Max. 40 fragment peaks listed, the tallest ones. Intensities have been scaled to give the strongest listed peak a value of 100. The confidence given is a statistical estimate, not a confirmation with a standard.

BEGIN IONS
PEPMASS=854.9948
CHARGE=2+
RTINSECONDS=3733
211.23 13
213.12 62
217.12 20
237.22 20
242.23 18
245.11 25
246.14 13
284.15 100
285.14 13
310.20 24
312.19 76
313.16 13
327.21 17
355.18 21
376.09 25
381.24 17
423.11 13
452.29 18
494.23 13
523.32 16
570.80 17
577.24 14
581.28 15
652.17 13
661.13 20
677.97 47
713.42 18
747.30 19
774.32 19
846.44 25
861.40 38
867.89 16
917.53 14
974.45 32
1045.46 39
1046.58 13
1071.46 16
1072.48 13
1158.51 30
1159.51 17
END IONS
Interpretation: IVAAPVLALSLSFDHR
Reliability: 99%
Modified residues: none
Molecular formula: C79H129N21O21
Monoisotopic mass: 1707.9672 Da
Precursor error: +4.6 ppm
Bond coverage: 11 of 15
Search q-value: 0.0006
From protein: Dihydrolipoyllysine-residue acetyltransferase component of pyruvate dehydrogenase complex (pdhC, P21883)
Peptide ends: one end was not made by the enzyme
What each peak is:
y2 312.19
y5 661.13
y6 774.32
y7 861.40
y8 974.45
y9 1045.46
y10 1158.51
y12^2+ 677.97
y13^2+ 713.42
b2 213.12
b3 284.15
b4 355.18
b5 452.29
y10-H2O^2+ 570.80
b10-H2O 917.53
a4 327.21
a6 or y9^2+ 523.32
y9 isotope 1046.58
y10 isotope 1159.51

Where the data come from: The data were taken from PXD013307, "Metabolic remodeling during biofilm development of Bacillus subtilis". Species: Bacillus subtilis subsp. subtilis NCIB 3610 = ATCC 6051 = DSM 10. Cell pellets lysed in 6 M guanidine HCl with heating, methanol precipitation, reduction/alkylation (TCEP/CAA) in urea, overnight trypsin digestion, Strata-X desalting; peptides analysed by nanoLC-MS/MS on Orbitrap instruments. Sample details: strain: NCIB 3610; material: pellicle biofilm cells; time: 28 h. Proteins were cut into peptides with trypsin. Fragmented using HCD. Fragment masses are of low resolution, good to about 0.5 m/z.